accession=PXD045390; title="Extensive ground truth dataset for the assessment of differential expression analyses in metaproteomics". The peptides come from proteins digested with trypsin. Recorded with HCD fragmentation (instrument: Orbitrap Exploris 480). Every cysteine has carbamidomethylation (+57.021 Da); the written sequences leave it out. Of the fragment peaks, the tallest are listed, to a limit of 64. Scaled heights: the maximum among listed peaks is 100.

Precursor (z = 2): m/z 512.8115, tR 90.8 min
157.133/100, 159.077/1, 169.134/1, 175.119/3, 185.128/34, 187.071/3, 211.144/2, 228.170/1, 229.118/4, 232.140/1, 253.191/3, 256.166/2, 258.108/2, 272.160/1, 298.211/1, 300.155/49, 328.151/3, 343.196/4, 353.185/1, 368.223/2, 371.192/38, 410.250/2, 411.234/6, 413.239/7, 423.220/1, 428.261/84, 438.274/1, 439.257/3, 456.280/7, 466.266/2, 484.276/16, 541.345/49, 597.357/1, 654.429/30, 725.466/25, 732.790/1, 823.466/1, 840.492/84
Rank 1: AIDALIPVGR
Posterior probability: 0.99
Error: +0.7 ppm
Intensity explained: 96%
Cleavages seen: 7 of 9
Stretches of unproven order: A1-I2, P7-V8
Interpreted peaks:
175.119,y1
232.140,y2
428.261,y4
541.345,y5
654.429,y6
725.466,y7
840.492,y8
185.128,b2
300.155,b3
371.192,b4
484.276,b5
597.357,b6
410.250,y4-H2O
411.234,y4-NH3
823.466,y8-NH3
353.185,b4-H2O
466.266,b5-H2O
157.133,a2
272.160,a3
343.196,a4
456.280,a5
159.077,DA-CO internal
187.071,DA internal
211.144,IP internal
229.118,ID internal
298.211,ALI internal
413.239,IDAL internal